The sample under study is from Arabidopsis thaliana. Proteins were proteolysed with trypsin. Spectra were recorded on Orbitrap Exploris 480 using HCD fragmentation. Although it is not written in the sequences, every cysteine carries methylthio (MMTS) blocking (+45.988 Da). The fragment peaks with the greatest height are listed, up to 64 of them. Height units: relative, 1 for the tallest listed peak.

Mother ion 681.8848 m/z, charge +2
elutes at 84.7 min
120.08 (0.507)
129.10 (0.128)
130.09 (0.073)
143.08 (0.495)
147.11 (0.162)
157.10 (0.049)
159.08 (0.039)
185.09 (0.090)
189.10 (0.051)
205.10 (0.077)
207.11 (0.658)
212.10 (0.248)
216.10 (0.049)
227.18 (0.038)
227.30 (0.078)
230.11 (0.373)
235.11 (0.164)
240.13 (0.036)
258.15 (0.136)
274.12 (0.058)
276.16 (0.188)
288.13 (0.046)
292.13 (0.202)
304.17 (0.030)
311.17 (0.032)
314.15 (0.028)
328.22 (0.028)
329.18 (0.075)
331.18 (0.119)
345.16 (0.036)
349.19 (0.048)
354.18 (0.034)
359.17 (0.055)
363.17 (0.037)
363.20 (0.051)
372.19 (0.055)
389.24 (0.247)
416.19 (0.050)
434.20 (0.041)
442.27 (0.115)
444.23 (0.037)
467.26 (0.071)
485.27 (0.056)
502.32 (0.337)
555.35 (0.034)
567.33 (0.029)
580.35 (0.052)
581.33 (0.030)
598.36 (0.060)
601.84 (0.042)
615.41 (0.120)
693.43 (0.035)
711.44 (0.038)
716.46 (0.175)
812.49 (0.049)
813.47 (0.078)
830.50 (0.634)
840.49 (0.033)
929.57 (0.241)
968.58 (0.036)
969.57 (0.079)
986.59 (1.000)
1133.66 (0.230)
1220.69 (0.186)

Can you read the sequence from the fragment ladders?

Taking the precursor at m/z 681.8848 with its charge of 2+, we get a neutral mass of 1361.755 Da.

From a start of water plus a proton (19.018), the y ions read from the C-terminal end:
y1 147.11: +128.09 = K
y2 276.16: +129.05 = E
y3 389.24: +113.08 = L/I
y4 502.32: +113.08 = L/I
y5 615.41: +113.09 = L/I
y6 716.46: +101.05 = T
y7 830.50: +114.04 = N
y8 929.57: +99.07 = V
y9 986.59: +57.02 = G
y10 1133.66: +147.07 = F
y11 1220.69: +87.03 = S
Remainder from the last y ion to MH+: 142.07 = perhaps A + A

The b series goes from the N-terminus, and its starting value is a proton (1.007):
b2 143.08: +142.07 = perhaps A + A
b3 230.11: +87.03 = S
b5 434.20: +204.09 = a gap (could be F + G, in either order)

Reading, N- to C-terminus: (142.07 Da)SFGVNTLLLEK (unresolved stretches are given as masses). L = Leu or Ile.

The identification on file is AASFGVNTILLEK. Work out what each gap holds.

Gap 142.07 -> AA (142.074)
Calculated mass 1361.755 Da; observed 1361.755 Da.

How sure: 0.99
Peak assignments:
- Imm-F, 120.08
- y1-H2O, 129.10
- y1-NH3, 130.09
- b2, 143.08
- y1, 147.11
- internal GV, 157.10
- internal AS, 159.08
- internal FG, 205.10
- internal SF-CO, 207.11
- b3-H2O, 212.10
- internal NT, 216.10
- internal IL, 227.18
- b3, 230.11
- internal SF, 235.11
- y2-H2O, 258.15
- internal SFG-H2O, 274.12
- y2, 276.16
- internal SFG, 292.13
- internal FGV, 304.17
- internal NTI-H2O, 311.17
- internal TIL, 328.22
- internal NTI, 329.18
- b4-H2O, 359.17
- internal ASFG, 363.17
- internal GVNT, 372.19
- y3, 389.24
- b5-H2O, 416.19
- b5, 434.20
- internal NTIL, 442.27
- y4, 502.32
- y10++, 567.33
- y11-H2O++, 601.84
- y5, 615.41
- y6, 716.46
- y7-H2O, 812.49
- y7-NH3, 813.47
- y7, 830.50
- y8, 929.57
- y9-H2O, 968.58
- y9-NH3, 969.57
- y9, 986.59
- y10, 1133.66
- y11, 1220.69